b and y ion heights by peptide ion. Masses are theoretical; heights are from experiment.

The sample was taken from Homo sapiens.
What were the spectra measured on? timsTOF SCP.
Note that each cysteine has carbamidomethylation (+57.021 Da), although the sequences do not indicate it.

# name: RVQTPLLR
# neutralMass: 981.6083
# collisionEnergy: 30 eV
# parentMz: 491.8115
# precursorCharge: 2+
826.515, 27% y7
808.504, 33% b7
727.446, 31% y6
695.420, 100% b6
599.388, 28% y5
498.340, 42% y4
485.283, 66% b4
401.287, 25% y3
384.235, 25% b3

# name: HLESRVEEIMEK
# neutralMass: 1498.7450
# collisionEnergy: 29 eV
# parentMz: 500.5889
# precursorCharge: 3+
1093.564, 13% b9
980.480, 16% b8
877.434, 19% y7
851.437, 15% b7
778.365, 27% y6
681.850, 39% y11^2
677.327, 24% b11^2
625.308, 35% y10^2
612.806, 44% b10^2
560.787, 23% y9^2
547.285, 35% b9^2
517.271, 29% y8^2
490.743, 100% b8^2
426.222, 24% b7^2
407.196, 20% y3
389.686, 3% y6^2
380.193, 16% b3
276.155, 35% y2
251.150, 41% b2

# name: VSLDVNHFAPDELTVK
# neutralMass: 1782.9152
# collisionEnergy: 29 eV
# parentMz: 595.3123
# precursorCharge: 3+
1437.701, 1% b13
1369.711, 1% y12
1324.617, 1% b12
1270.643, 2% y11
1156.600, 2% y10
1019.541, 7% y9
983.495, 5% b9
912.457, 1% b8
872.472, 9% y8
842.931, 100% y15^2
801.435, 25% y7
799.415, 47% y14^2
769.878, 2% b14^2
765.389, 1% b7
742.873, 35% y13^2
719.354, 1% b13^2
704.383, 2% y6
685.359, 12% y12^2
662.812, 1% b12^2
635.825, 7% y11^2
628.330, 1% b6
598.291, 1% b11^2
589.356, 5% y5
578.803, 4% y10^2
514.287, 2% b5
492.251, 2% b9^2
460.313, 4% y4
456.732, 2% b8^2
436.740, 1% y8^2
415.219, 3% b4
401.221, 6% y7^2
383.198, 2% b7^2
347.229, 7% y3
300.192, 1% b3
246.181, 3% y2

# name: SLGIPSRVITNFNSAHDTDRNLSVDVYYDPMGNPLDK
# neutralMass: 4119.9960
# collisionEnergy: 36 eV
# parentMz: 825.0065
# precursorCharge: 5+
986.461, 46% y9
905.466, 84% b17^2
871.434, 38% y8
774.381, 81% y7
643.341, 41% y6
493.734, 100% y9^2
472.277, 64% y4
436.221, 66% y8^2
258.145, 57% b3

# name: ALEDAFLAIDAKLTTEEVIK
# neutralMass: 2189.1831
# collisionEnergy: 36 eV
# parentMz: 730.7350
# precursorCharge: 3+
1003.538, 53% y18^2
939.017, 33% y17^2
845.985, 100% y15^2
772.451, 47% y14^2
736.903, 7% b14^2
718.398, 63% y6
647.304, 60% b6
623.848, 16% y11^2
500.235, 74% b5
429.198, 61% b4